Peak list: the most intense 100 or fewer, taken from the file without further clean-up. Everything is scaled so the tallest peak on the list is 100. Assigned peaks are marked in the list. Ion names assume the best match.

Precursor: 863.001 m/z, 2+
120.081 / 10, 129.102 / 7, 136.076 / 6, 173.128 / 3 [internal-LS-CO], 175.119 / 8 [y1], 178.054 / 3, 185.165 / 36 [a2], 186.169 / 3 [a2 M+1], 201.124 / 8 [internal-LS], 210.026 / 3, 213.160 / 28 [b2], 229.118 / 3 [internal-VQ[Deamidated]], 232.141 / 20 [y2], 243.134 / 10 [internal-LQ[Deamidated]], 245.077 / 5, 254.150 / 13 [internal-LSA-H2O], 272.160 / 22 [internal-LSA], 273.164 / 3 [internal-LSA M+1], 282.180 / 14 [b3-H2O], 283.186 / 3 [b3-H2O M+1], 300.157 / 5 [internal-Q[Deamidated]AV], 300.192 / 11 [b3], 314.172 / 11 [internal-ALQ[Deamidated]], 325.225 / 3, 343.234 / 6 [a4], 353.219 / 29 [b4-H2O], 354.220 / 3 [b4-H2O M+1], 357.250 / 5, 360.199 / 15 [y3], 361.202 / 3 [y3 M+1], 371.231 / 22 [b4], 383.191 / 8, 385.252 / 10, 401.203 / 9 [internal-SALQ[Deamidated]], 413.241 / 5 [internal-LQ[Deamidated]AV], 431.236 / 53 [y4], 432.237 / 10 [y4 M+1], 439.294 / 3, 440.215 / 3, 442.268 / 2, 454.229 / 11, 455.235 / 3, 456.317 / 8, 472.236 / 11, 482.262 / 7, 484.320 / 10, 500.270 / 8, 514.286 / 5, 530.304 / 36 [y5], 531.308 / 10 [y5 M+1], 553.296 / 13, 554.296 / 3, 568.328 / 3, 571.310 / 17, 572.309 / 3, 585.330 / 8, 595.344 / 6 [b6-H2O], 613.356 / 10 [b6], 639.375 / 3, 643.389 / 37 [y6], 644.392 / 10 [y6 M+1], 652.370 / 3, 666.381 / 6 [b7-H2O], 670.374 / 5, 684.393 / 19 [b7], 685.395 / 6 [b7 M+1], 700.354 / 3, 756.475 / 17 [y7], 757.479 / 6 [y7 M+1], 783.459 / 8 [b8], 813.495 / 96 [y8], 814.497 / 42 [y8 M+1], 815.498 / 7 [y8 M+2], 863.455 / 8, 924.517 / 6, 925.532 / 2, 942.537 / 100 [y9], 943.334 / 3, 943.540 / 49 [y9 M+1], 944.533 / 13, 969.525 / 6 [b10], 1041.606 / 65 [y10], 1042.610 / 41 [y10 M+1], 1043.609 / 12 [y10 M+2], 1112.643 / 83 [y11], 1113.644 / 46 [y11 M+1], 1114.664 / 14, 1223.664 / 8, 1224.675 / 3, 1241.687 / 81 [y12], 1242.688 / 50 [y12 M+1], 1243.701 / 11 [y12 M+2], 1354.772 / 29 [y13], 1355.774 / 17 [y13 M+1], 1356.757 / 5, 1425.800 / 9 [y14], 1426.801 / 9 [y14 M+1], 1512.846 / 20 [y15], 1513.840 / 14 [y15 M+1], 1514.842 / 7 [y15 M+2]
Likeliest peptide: VLSALQ[Deamidated]AVQ[Deamidated]GLLVAQGR
Chance of being right: 99%
Share of listed intensity explained: 84% | Protein: Angiotensinogen (AGT, P01019) | Organism: Homo sapiens | Measured neutral mass: 1723.987 Da | Residues the ladder does not order: V1-L2

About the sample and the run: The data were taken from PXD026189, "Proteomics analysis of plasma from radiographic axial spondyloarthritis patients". The sample analysed here came from Homo sapiens. Plasma proteomics of biologic-naive axial spondyloarthritis patients before and during treatment with the TNF inhibitor adalimumab, sampled at baseline, day 3-5, week 2 and week 14. Patients were classified as responders or non-responders by ASAS20 at week 14 to find markers of treatment effect and response. Experimental condition: material: depleted plasma; treatment: adalimumab; clinical group: axial spondyloarthritis, responder. Cleaved with trypsin. MS instrument: Q Exactive HF.